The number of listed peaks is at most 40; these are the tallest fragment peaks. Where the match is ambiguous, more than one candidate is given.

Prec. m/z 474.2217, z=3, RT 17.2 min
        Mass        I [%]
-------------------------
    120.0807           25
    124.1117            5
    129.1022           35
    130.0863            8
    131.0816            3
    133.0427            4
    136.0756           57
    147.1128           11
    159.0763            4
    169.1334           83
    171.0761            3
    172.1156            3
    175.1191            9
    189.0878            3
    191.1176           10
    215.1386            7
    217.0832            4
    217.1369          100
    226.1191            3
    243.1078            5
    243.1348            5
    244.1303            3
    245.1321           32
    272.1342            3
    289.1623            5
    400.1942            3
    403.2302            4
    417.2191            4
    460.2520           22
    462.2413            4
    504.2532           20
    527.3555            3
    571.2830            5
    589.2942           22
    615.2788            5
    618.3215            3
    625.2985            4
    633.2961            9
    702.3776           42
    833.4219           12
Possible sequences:
#1 AFKDYYESQNR (confident, 99%)
PTMs: none
Elemental formula: C63H89N17O21
Precursor mass error: +1.0 ppm
Share of listed intensity explained: 25%
Bonds covered: 6 of 10
Neutral mass: 1419.643 Da
Fragment assignments: 120.0807 (immonium F) | 136.0756 (immonium Y) | 175.1191 (y_1) | 191.1176 (a_2) | 272.1342 (y_2-17) | 289.1623 (y_2) | 400.1942 (y_3-17) | 417.2191 (y_3) | 504.2532 (y_4) | 625.2985 (b_5) | 633.2961 (y_5)

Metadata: Enzymatic digestion was performed using trypsin. Acquired on Q Exactive HF with HCD.